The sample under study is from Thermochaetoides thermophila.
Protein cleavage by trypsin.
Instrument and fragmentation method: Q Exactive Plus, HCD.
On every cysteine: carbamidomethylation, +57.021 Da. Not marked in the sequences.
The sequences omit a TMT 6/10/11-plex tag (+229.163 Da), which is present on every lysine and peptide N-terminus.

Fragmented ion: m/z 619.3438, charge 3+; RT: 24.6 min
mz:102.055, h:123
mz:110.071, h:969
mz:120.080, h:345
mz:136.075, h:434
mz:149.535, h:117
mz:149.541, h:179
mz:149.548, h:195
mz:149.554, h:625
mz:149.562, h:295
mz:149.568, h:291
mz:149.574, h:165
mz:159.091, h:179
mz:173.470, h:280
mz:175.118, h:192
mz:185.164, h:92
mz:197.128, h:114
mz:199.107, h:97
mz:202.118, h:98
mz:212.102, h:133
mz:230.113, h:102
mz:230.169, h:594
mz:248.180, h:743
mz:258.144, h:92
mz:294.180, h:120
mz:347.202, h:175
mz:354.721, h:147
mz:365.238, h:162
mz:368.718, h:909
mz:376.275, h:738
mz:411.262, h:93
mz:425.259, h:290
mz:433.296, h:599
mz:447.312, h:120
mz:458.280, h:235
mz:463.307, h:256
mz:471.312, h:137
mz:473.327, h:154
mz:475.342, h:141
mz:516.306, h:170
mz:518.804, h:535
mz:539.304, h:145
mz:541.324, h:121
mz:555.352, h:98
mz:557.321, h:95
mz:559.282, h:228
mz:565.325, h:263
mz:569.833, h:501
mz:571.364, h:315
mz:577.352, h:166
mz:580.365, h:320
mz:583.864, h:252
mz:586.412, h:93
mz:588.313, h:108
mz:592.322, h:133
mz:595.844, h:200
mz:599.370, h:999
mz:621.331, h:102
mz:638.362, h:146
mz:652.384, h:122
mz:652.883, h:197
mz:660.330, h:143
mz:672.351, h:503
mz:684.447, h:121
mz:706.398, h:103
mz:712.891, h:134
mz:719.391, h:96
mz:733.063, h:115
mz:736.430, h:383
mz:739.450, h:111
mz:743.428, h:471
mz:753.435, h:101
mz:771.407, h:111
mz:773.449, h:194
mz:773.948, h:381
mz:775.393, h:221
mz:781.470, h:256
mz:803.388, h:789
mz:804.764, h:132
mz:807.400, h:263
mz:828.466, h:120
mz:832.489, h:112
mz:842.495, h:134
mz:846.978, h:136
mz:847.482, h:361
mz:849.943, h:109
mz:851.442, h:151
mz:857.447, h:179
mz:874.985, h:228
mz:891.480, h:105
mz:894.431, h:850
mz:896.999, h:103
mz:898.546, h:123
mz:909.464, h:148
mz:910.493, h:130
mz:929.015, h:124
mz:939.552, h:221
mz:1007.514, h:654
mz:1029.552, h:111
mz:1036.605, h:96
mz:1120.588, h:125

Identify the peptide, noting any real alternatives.
QLQHLLSFTPDTAR
Confidence: confident, 99%
Alternative assignments: n/a

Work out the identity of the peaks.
[(110.071, "immonium H"), (120.080, "immonium F"), (175.118, "y1"), (230.169, "cleaved tag"), (347.202, "y3"), (368.718, "b4²⁺"), (425.259, "b5²⁺"), (471.312, "b2"), (559.282, "y5"), (599.370, "b3"), (660.330, "y6"), (736.430, "b4"), (807.400, "y7"), (832.489, "b5-NH3"), (894.431, "y8"), (1007.514, "y9"), (1120.588, "y10")]

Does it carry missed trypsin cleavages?
No missed cleavages.

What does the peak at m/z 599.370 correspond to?
m/z 599.370 is assigned as b3, that is, the first 3 residues (QLQ), charge 1+.